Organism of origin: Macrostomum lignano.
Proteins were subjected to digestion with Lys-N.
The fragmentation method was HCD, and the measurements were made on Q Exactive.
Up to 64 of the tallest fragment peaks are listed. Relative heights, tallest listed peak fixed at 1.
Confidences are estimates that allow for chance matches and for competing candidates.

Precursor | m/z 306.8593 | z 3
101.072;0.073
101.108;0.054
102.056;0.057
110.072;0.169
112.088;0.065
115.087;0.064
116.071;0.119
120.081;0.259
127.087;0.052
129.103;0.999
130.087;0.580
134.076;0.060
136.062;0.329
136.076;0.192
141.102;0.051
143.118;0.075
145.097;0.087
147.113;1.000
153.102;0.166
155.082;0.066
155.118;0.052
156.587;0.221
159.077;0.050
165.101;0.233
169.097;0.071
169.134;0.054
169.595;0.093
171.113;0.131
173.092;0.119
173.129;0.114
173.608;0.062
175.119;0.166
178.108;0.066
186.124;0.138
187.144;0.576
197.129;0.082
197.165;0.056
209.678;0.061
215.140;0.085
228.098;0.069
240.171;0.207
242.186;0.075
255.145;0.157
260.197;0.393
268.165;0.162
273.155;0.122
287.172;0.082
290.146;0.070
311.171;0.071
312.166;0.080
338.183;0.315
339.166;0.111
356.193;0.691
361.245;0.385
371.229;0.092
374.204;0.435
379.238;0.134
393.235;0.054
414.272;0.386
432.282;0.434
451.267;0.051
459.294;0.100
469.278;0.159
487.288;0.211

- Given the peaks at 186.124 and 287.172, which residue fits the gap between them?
  The spacing comes out at 101.048. That corresponds to threonine (T), residue mass 101.048.

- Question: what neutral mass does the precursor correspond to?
  917.556 Da, which is the difference m/z − 1.00728 multiplied by 3.

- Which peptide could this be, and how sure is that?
  KGTSLATIK, probability 0.99

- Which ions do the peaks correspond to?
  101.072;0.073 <unknown>
101.108;0.054 <a(1)>
102.056;0.057 <unknown>
110.072;0.169 <unknown>
112.088;0.065 <unknown>
115.087;0.064 <unknown>
116.071;0.119 <unknown>
120.081;0.259 <unknown>
127.087;0.052 <unknown>
129.103;0.999 <y(1)-H2O>
130.087;0.580 <y(1)-NH3>
134.076;0.060 <unknown>
136.062;0.329 <unknown>
136.076;0.192 <unknown>
141.102;0.051 <unknown>
143.118;0.075 <unknown>
145.097;0.087 <int AT-CO>
147.113;1.000 <y(1)>
153.102;0.166 <unknown>
155.082;0.066 <int AT-H2O>
155.118;0.052 <unknown>
156.587;0.221 <unknown>
159.077;0.050 <int GT>
165.101;0.233 <unknown>
169.097;0.071 <b(2)-NH3>
169.134;0.054 <unknown>
169.595;0.093 <unknown>
171.113;0.131 <unknown>
173.092;0.119 <int AT>
173.129;0.114 <unknown>
173.608;0.062 <unknown>
175.119;0.166 <unknown>
178.108;0.066 <unknown>
186.124;0.138 <b(2)>
187.144;0.576 <int TI-CO>
197.129;0.082 <int TI-H2O>
197.165;0.056 <unknown>
209.678;0.061 <unknown>
215.140;0.085 <int TI>
228.098;0.069 <unknown>
240.171;0.207 <unknown>
242.186;0.075 <y(2)-H2O>
255.145;0.157 <unknown>
260.197;0.393 <y(2)>
268.165;0.162 <unknown>
273.155;0.122 <unknown>
287.172;0.082 <b(3)>
290.146;0.070 <unknown>
311.171;0.071 <unknown>
312.166;0.080 <unknown>
338.183;0.315 <unknown>
339.166;0.111 <unknown>
356.193;0.691 <b(4)-H2O>
361.245;0.385 <y(3)>
371.229;0.092 <unknown>
374.204;0.435 <b(4)>
379.238;0.134 <unknown>
393.235;0.054 <unknown>
414.272;0.386 <y(4)-H2O>
432.282;0.434 <y(4)>
451.267;0.051 <unknown>
459.294;0.100 <a(5)>
469.278;0.159 <b(5)-H2O>
487.288;0.211 <b(5)>

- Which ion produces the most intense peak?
  The ion at m/z 147.113 is y(1), corresponding to the last residue (K), charge 1+.

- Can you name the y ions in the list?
  y1, y2, y3 and y4.

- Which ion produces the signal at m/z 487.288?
  mz=487.288; ion=b(5); description=the first 5 residues (KGTSL), charge 1+